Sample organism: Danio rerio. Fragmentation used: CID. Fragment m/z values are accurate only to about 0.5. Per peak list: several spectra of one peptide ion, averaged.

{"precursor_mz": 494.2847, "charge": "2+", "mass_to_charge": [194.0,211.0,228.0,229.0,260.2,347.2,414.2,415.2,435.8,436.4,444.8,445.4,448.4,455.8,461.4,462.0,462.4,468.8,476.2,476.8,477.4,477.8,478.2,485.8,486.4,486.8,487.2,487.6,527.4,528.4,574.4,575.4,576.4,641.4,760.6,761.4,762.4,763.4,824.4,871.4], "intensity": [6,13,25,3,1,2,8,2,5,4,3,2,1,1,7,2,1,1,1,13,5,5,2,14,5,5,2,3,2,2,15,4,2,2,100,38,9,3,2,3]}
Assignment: VQWLNSLK, 0.99
Elemental formula: C46H74N12O12
Monoisotopic mass: 986.5549 Da
Share of listed intensity explained: 69%
Bond coverage: 6 of 7
Explained peaks:
mz,ion
211.0,b2-NH3
228.0,b2
260.2,y2
347.2,y3
414.2,b3
415.2,b3 13C
444.8,y7++
461.4,y4
574.4,y5
575.4,y5 13C
641.4,b5
760.6,y6
761.4,y6 13C
871.4,y7-NH3